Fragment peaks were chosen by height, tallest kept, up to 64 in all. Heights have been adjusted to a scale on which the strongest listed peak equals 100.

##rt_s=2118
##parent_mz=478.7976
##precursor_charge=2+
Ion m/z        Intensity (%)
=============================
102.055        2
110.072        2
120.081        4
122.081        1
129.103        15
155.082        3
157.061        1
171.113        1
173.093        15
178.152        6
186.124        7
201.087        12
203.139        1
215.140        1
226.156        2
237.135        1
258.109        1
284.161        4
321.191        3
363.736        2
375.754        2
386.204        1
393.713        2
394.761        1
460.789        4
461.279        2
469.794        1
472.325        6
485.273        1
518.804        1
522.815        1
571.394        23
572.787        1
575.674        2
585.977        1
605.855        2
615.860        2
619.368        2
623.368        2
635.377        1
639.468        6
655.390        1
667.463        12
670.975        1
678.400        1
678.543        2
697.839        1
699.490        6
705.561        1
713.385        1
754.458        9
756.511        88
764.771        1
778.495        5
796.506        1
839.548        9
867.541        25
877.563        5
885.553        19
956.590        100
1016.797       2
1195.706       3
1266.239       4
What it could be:
1) AEGKVRLLA (0.99)
Modified residues: none | Elemental formula: C42H77N13O12 | Calculated monoisotopic mass: 955.5815 Da | Share of listed intensity explained: 74% | Bonds covered: 8 of 8 | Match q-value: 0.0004 | Measured neutral mass: 955.581 Da
Peak labels: 102.055 = Imm-E; 173.093 = a2; 186.124 = int. GK; 201.087 = b2; 203.139 = y2; 258.109 = b3; 321.191 = b6++; 386.204 = b4; 469.794 = precursor-H2O++; 472.325 = y4; 485.273 = b5; 571.394 = y5; 623.368 = b6-H2O; 699.490 = y6; 754.458 = b7; 756.511 = y7; 839.548 = a8; 867.541 = b8; 885.553 = y8; 956.590 = precursor

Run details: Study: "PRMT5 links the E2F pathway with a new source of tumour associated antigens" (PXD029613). The sample was obtained from Homo sapiens. Sample conditions: strain: HCT116; material: colon cancer cells. No protease was added before measurement. Data were collected on Orbitrap Fusion Lumos.